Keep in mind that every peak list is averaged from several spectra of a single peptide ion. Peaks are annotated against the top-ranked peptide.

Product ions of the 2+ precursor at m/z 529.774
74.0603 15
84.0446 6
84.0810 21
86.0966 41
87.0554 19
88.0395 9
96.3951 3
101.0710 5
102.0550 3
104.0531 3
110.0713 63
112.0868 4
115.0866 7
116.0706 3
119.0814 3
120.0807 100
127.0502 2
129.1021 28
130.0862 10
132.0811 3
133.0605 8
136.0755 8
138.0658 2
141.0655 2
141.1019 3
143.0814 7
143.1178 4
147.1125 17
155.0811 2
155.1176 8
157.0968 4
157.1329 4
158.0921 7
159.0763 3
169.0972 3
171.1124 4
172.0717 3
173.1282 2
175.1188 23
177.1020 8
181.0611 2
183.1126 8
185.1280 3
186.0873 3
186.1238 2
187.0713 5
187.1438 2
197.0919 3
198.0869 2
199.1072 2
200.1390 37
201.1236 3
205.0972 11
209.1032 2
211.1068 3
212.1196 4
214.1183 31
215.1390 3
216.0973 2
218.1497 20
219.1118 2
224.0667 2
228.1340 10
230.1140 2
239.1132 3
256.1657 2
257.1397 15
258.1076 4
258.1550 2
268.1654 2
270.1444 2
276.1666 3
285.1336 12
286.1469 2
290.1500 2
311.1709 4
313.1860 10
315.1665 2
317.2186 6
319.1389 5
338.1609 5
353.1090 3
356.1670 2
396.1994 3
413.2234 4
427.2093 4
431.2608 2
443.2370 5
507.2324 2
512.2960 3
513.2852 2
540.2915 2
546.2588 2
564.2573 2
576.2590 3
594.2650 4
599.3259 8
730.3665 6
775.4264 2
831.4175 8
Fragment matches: 175.1188 y1 +R | 276.1666 y2 +T | 413.2234 y3 +H | 512.2960 y4 +V | 599.3259 y5 +S | 730.3665 y6 +M | 831.4175 y7 +T | 228.1340 b2 +NL | 158.0921 y1-NH3 | 258.1550 y2-H2O | 396.1994 y3-NH3 | 211.1068 b2-NH3 | 311.1709 b3-H2O | 87.0554 a1 | 200.1390 a2 | 74.0603 imm. T | 86.0966 imm. L/I | 104.0531 imm. M | 110.0713 imm. H | 112.0868 imm. R-NH3
First choice: NLTMSVHTR, 0.99
Elemental formula: C43H75N15O14S; Calculated monoisotopic mass: 1057.5339 Da; Bond coverage: 7 of 8; Order not fixed by the main ion series: N1-L2

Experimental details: Sample species: Escherichia coli. Fragmented using HCD.